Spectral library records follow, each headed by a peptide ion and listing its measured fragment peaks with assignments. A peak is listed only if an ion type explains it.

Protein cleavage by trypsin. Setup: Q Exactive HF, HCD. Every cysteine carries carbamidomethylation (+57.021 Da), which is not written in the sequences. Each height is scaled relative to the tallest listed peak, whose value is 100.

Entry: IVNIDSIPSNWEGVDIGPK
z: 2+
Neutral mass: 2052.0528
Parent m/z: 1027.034
Product m/z  RelativeIntensity %  ion
185.164  12  a2
200.139  7  int(NI-CO)
213.160  14  b2
214.119  7  int(VN)
228.135  10  int(NI)
298.138  8  int(IDS-H2O)
301.188  9  y3
316.149  5  int(IDS)
327.202  31  b3
343.161  12  int(NID)
412.289  4  a4
414.274  16  y4
430.194  6  int(NIDS)
440.286  6  b4
442.230  4  int(VNID)
529.301  9  y5
555.311  4  b5
624.341  11  b6-H2O
625.329  4  b6-NH3
642.343  5  b6
649.826  4  y12 2+
685.389  15  y7
1000.510  7  y9
1201.580  5  y11
1280.607  7  y12-H2O
1298.637  100  y12
1498.759  4  y14
1613.769  9  y15
//
Assignment confidence: 99%

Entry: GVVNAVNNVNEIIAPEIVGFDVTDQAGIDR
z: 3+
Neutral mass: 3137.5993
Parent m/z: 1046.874
Product m/z  RelativeIntensity %  ion
120.080  8  imm(F)
129.102  8  a2
175.119  19  y1
199.108  12  int(PE-CO)
227.102  55  int(PE)
244.094  9  int(NE)
285.154  8  int(VNA)
290.148  15  y2
298.141  12  int(APE)
340.186  44  int(PEI)
424.222  10  b5-NH3
460.253  27  y4
523.296  11  b6-NH3
659.350  34  y6
774.372  20  y7
867.469  10  b9
875.418  42  y8
974.496  43  y9
1089.521  34  y10
1093.536  12  b11-NH3
1110.540  17  b11
1223.639  15  b12
1236.582  22  y11
1293.606  100  y12
1392.676  45  y13
1731.870  41  y16
//
Assignment confidence: 99%